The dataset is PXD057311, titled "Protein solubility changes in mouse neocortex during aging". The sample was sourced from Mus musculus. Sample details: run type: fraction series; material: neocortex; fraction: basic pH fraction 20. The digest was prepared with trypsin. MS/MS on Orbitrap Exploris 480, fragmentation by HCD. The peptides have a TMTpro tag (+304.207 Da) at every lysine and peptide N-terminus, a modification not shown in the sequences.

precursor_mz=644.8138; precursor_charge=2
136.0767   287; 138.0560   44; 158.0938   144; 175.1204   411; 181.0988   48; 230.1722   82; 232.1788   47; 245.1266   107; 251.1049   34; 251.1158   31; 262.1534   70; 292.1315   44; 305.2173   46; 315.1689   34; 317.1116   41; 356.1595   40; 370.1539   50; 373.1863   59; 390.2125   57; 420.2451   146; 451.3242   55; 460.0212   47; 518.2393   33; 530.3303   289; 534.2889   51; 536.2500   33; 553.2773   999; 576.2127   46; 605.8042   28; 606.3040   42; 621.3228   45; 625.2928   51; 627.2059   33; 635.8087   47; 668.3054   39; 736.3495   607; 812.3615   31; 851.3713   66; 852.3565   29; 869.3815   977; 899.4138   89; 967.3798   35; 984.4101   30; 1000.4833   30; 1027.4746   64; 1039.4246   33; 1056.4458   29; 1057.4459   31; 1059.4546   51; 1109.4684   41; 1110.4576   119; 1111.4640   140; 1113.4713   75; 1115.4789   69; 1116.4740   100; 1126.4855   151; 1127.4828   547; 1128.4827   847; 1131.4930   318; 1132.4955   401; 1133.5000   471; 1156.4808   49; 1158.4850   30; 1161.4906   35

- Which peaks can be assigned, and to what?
  175.1204: y1 +R, 262.1534: y2 +S, 390.2125: y3 +Q, 553.2773: y4 +Y, 668.3054: y5 +D, 812.3615: y7 +GS, 869.3815: y8 +G, 420.2451: b1 +D, 534.2889: b3 +GG, 621.3228: b4 +S, 736.3495: b5 +D, 899.4138: b6 +Y, 1027.4746: b7 +Q, 158.0938: y1-NH3, 245.1266: y2-NH3, 373.1863: y3-NH3, 536.2500: y4-NH3, 851.3713: y8-H2O, 852.3565: y8-NH3, 635.8087: parent-H2O++, 292.1315: int. YQ, 317.1116: int. GGSD, 136.0767: imm Y, 305.2173: cleaved tag

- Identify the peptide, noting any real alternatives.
  DGGSDYQSR, very high